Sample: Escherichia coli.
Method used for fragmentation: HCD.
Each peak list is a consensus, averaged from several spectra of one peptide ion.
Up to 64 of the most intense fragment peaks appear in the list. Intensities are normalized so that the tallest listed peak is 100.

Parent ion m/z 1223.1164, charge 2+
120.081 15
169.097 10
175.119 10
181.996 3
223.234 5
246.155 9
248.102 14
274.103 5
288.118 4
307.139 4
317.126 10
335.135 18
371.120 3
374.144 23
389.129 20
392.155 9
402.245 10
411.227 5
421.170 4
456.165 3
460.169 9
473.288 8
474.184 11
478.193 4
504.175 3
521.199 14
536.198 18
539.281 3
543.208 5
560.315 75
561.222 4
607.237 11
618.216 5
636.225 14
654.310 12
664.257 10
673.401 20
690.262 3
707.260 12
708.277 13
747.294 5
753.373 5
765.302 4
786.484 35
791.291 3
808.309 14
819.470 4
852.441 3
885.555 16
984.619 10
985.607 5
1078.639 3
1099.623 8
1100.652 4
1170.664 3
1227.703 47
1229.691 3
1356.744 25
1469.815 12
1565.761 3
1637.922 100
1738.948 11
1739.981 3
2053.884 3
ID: (+43.01)-GFSGEDATPALEGADVVLISAGVAR
Confidence in the match: 0.99
Mods: carbamylation on the N-terminus
Molecular formula: C105H169N29O38
Calculated mass: 2444.2183 Da
Bond coverage: 19 of 24
Protein match: Malate dehydrogenase (mdh, P61889)
Location: 57-81
Order taken from the database: G1-F2, P9-A10, G13-D15, G22-V23
Explained peaks: 175.12 y1 | 246.16 y2 | 402.25 y4 | 473.29 y5 | 560.32 y6 | 673.40 y7 | 786.48 y8 | 885.56 y9 | 984.62 y10 | 1227.70 y13 | 1356.74 y14 | 1469.82 y15 | 1637.92 y17 | 819.47 y17²⁺ | 1738.95 y18 | 248.10 b2 | 335.14 b3 | 392.16 b4 | 521.20 b5 | 636.23 b6 | 707.26 b7 | 808.31 b8 | 317.13 b3-H2O | 374.14 b4-H2O | 618.22 b6-H2O | 307.14 a3 | 169.10 internal PA | 274.10 internal SGE | 288.12 internal DAT | 389.13 internal SGED | 411.23 internal PALE | 421.17 internal FSGE | 539.28 internal PALEGA | 120.08 immonium F | 985.61 y10 M+1